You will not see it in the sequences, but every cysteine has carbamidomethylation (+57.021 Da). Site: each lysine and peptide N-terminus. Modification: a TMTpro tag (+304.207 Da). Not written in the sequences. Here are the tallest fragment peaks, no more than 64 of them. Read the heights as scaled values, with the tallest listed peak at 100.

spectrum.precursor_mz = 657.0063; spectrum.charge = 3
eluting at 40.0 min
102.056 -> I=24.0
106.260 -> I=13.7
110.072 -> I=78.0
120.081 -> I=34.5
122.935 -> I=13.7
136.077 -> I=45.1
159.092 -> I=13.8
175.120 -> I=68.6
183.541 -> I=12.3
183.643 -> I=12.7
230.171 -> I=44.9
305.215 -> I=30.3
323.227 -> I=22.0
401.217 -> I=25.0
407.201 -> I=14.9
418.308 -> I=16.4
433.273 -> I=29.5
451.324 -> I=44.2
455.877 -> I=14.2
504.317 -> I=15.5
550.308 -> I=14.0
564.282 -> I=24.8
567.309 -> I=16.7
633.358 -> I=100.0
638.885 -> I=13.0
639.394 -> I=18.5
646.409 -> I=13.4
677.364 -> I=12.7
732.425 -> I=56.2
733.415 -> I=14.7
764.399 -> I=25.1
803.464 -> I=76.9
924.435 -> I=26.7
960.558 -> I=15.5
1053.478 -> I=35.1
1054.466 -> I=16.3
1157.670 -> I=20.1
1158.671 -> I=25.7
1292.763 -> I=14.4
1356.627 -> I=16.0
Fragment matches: b3 (633.358), b5 (803.464), y1 (175.120), b4 (732.425), immonium Y (136.077), y8 (1053.478), whole tag (305.215), b1 (433.273), y7 (924.435), y6 (764.399), y3 (401.217), y4 (564.282), immonium E (102.056), b2 (504.317), y5 (677.364)
Sequence: QAEVAIECSIYPER (confidence 0.99)
Modified residues: only the fixed ones; Chemical formula: C79[13C]7H138N20[15N]2O28S; Mass error: +1.2 ppm; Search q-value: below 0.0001; Protein match: Phosphatidylinositol 4-kinase type 2-alpha (Pi4k2a, Q2TBE6); Residues: 116-129; Protein's organism: Mus musculus; Neutral mass: 1967.997 Da; Order not shown by the fragments: P12-E13

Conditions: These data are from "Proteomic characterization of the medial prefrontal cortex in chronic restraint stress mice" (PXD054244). Source species: Mus musculus. Sample details: material: medial prefrontal cortex. Cleavage enzyme: trypsin. Acquisition was done on Orbitrap Fusion Lumos.